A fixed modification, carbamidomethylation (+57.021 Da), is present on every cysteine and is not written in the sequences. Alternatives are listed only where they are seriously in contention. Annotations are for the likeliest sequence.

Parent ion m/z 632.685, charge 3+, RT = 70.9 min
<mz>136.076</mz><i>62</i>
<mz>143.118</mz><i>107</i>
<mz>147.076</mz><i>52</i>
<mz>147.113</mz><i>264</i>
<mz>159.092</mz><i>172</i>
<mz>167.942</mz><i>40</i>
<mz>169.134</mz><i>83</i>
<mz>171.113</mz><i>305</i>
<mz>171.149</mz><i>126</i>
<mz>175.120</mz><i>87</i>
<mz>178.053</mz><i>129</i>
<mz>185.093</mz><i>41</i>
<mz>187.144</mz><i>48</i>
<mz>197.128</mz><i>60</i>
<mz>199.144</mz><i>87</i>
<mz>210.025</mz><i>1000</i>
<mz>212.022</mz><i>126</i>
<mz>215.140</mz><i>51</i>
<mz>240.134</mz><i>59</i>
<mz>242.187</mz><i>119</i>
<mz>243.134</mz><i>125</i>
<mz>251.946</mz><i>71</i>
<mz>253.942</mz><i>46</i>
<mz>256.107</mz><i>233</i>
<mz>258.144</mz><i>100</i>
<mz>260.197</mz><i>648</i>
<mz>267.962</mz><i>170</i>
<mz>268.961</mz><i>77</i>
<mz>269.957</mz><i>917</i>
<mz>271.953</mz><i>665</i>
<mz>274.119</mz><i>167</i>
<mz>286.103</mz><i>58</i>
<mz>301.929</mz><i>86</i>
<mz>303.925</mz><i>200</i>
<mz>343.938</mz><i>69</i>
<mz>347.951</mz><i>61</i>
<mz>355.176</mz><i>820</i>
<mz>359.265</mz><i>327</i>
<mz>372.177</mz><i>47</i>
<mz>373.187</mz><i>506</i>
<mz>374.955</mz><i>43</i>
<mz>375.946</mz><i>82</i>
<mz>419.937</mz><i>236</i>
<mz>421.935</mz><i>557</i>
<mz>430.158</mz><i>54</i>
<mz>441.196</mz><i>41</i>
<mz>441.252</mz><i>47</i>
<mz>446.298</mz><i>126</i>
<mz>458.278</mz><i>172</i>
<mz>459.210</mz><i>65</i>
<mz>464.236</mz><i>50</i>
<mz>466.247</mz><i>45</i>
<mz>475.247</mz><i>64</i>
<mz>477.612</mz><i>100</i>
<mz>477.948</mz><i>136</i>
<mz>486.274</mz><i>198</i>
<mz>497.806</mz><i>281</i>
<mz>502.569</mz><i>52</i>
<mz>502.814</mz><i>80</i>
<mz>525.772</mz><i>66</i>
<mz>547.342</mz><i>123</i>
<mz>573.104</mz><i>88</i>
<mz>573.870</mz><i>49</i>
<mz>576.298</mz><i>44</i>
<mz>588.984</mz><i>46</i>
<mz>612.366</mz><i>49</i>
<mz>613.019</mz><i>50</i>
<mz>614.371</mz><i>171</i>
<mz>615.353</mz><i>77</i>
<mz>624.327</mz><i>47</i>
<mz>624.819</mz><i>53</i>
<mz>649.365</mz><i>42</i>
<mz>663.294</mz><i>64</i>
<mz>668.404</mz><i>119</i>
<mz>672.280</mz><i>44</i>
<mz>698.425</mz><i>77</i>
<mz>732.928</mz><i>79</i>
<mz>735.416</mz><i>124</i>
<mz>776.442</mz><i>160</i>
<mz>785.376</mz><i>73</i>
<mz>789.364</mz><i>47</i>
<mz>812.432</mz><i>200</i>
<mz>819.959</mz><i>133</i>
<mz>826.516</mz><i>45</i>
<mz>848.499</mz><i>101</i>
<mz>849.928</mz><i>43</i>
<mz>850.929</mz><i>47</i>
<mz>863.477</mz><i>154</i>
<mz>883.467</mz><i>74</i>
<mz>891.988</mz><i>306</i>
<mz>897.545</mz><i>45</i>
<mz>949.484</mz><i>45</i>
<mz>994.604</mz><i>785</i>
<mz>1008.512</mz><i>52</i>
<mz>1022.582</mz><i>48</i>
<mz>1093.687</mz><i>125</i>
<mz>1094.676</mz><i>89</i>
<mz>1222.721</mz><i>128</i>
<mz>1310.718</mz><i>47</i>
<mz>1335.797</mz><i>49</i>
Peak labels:
  147.113 y1 +K
  260.197 y2 +L
  359.265 y3 +V
  698.425 y6 +TTH
  826.516 y7 +K
  897.545 y8 +A
  994.604 y9 +P
  497.806 y9^2
  1093.687 y10 +V
  547.342 y10^2
  1222.721 y11 +E
  1335.797 y12 +I
  668.404 y12^2
  732.928 y13^2 +E
  776.442 y14^2 +S
  819.959 y15^2 +S
  863.477 y16^2 +S
  891.988 y17^2 +G
  171.113 b2 +LG
  258.144 b3 +S
  242.187 y2-H2O
  883.467 y17-NH3^2
  240.134 b3-H2O
  785.376 b8-H2O
  143.118 a2
  372.177 int EIE
  459.210 int SEIE
Plausible peptides:
#1 LGSSSEIEVPAKTTHVLK	99%
Share of listed intensity explained: 32%
Bond coverage: 15 of 17
Protein: MICOS complex subunit MIC27 (APOOL, Q6UXV4)
Residues: 201-218
Taxon: Homo sapiens
Precursor neutral mass: 1895.033 Da
Residues the ladder does not order: T13-H15

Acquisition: Organisms in this study: Homo sapiens and Mus musculus. Protease: trypsin. The instrument used was Q Exactive.